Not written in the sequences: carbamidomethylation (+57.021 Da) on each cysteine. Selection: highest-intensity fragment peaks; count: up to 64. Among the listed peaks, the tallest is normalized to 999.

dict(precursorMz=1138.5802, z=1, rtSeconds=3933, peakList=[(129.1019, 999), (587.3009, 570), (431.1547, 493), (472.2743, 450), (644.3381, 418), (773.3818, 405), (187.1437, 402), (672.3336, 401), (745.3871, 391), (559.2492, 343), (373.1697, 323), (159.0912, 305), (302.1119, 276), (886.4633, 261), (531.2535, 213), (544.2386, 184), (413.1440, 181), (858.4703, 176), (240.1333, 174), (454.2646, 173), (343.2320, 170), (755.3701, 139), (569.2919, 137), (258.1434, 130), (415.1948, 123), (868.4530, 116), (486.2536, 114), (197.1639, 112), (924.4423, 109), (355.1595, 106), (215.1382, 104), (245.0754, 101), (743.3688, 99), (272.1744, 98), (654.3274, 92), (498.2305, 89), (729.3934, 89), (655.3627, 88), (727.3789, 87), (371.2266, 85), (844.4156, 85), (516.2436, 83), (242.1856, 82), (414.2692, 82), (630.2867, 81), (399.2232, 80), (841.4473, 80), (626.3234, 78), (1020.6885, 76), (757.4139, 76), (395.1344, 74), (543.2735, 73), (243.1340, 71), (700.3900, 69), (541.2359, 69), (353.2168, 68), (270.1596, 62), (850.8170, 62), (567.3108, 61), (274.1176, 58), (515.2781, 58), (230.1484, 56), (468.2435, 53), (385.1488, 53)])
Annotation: 587.3009 b5, 431.1547 internal EDW, 472.2743 b4, 773.3818 b6, 187.1437 a2, 745.3871 a6, 559.2492 internal KEDW, 373.1697 internal KED, 159.0912 immonium W, 886.4633 b7, 544.2386 internal EDWI, 413.1440 internal EDW-H2O, 858.4703 a7, 454.2646 b4-H2O, 343.2320 b3, 755.3701 b6-H2O, 569.2919 b5-H2O, 415.1948 internal DWI, 868.4530 b7-H2O, 486.2536 internal LKED, 924.4423 y7, 355.1595 internal KED-H2O, 215.1382 b2, 371.2266 internal LKE, 353.2168 internal LKE-H2O
Possible sequences:
  TLKEDWIAY | 99%
Modifications: none; Calculated mass: 1137.5706 Da; Explained intensity: 54%; Cleavages seen: 6 of 8; Measured neutral mass: 1137.573 Da

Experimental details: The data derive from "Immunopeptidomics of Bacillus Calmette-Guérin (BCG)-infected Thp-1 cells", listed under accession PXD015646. Recorded for this sample: organism: Homo sapiens infected with Mycobacterium bovis BCG; strain: THP-1; material: macrophage-like cells (PMA-differentiated); treatment: infection with BCG-GFP; extract: HLA class I-bound peptides (W6/32 immunoprecipitation); fraction: pooled odd HPLC fractions. The analysis was done without digesting the sample with a protease. Instrument used: Orbitrap Fusion Lumos.